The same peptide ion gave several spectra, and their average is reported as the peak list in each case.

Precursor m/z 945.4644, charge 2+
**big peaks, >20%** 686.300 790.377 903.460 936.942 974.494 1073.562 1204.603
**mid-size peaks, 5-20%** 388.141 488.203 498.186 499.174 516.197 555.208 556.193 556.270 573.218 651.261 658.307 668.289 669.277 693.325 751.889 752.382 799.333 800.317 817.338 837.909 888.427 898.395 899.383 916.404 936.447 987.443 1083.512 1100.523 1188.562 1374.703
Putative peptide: NTGDGAGIMVALPHDFFK - 0.99
Mods: none
Chemical formula: C85H128N22O25S
Calculated monoisotopic mass: 1888.9142 Da
Identified fragments: 790.377 [y6], 974.494 [y8], 686.300 [b8], 1204.603 [y10], 1073.562 [y9], 903.460 [y7], 936.942 [prec-NH3++], 669.277 [b8-NH3], 658.307 [a8], 556.193 [b7-NH3], 936.447 [prec-H2O++], 516.197 [b6], 573.218 [b7], 916.404 [b10], 817.338 [b9], 1100.523 [b12], 987.443 [b11], 499.174 [b6-NH3], 668.289 [b8-H2O], 800.317 [b9-NH3], 837.909 [y16++], 388.141 [b4], 888.427 [y17++], 498.186 [b6-H2O], 1374.703 [y12], 899.383 [b10-NH3], 752.382 [y14++ isotope], 556.270 [y4], 799.333 [b9-H2O], 751.889 [y14++], 693.325 [y5], 898.395 [b10-H2O], 555.208 [b7-H2O], 488.203 [a6]

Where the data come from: The sample under study is from Zea mays. Ion dissociation was performed by CID.